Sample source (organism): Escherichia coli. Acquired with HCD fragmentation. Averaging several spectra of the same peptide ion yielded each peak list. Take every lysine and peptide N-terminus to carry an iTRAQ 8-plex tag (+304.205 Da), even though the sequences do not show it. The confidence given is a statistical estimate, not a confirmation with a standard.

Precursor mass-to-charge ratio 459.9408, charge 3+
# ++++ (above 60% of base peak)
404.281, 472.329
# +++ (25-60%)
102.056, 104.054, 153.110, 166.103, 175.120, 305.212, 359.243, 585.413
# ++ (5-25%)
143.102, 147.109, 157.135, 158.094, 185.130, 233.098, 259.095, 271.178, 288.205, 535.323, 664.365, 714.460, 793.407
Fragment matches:
| m/z | ion |
|---|---|
| 175.120 | y1 |
| 288.205 | y2 |
| 359.243 | y3 |
| 472.329 | y4 |
| 585.413 | y5 |
| 714.460 | y6 |
| 404.281 | b1 |
| 535.323 | b2 |
| 664.365 | b3 |
| 793.407 | b4 |
| 158.094 | y1-NH3 |
| 271.178 | y2-NH3 |
| 157.135 | internal LA-CO |
| 185.130 | internal LA |
| 259.095 | internal EE |
| 102.056 | immonium E |
| 104.054 | immonium M |
| 305.212 | cleaved tag |
Sequence: VMEEILALR [99%]
Modified residues: only the fixed ones; Chemical formula: C54[13C]7H108N15[15N]O17S; Theoretical neutral mass: 1376.8004 Da; Matched intensity: 88%